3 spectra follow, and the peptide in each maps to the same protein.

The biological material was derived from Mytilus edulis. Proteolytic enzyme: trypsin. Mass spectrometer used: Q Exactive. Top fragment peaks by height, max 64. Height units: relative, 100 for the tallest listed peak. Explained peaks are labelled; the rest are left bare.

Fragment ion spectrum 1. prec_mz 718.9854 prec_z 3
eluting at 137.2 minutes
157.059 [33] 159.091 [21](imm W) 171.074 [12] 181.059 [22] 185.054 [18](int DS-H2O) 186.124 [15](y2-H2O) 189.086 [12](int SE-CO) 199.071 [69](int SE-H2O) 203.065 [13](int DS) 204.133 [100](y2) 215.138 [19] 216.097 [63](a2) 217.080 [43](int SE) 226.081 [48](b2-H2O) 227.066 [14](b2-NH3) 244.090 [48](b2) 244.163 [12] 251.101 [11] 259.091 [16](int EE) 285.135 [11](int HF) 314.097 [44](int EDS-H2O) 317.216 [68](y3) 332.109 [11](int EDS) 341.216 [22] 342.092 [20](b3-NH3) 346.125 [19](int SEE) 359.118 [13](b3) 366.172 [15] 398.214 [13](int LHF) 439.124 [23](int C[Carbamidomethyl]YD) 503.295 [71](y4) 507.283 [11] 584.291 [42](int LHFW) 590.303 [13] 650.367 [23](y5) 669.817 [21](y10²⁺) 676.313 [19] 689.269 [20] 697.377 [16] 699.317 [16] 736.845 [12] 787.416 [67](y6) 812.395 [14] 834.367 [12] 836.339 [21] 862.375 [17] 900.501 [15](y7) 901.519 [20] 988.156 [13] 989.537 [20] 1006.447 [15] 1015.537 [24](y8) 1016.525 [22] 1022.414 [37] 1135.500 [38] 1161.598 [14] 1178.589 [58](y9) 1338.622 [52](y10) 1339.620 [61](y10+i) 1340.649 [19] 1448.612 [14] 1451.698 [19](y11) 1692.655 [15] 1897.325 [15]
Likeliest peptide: NEDSEELC[Carbamidomethyl]YDLHFWIGK (confidence 99%)

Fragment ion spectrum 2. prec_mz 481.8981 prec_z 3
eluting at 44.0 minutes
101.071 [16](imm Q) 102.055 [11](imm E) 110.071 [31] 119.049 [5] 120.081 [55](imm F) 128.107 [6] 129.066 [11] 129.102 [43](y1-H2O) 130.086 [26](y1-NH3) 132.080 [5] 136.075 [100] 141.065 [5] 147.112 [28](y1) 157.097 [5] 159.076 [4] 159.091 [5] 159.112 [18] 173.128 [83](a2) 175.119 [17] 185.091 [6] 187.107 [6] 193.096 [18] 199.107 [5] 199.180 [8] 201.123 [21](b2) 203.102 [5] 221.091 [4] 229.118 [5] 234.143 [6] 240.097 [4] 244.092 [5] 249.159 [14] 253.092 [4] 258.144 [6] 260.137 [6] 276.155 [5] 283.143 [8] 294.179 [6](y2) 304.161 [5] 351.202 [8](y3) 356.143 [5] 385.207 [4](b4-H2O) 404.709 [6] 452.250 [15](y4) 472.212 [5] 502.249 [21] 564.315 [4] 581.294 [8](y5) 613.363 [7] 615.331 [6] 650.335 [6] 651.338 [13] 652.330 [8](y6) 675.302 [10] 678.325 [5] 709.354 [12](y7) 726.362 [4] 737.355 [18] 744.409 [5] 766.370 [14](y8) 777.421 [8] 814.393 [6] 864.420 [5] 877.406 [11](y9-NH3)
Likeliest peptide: SITTM[Oxidation]QGGAETGFK (confidence 99%)

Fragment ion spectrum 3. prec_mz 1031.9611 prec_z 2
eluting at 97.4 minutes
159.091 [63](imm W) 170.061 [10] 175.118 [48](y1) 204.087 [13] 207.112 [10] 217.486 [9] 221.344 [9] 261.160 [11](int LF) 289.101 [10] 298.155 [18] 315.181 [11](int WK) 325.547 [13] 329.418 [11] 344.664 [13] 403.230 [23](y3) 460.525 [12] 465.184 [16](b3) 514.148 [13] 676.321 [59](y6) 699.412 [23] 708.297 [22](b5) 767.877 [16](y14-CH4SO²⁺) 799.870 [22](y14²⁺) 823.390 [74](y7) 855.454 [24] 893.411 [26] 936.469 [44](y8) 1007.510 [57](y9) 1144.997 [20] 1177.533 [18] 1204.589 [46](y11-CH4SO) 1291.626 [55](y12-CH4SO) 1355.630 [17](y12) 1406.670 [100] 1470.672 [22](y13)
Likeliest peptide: YDWKDSNM[Oxidation]ALFGTDVER (confidence 99%)

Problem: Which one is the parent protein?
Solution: Actin-modulator (MEDL_13851, A0A8S3QXW2).

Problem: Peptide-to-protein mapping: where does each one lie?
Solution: YDWKDSNMALFGTDVER (10-26), NEDSEELCYDLHFWIGK (84-100), SITTMQGGAETGFK (145-158).

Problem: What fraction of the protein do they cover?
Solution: A total of 48 of 404 residues (12%).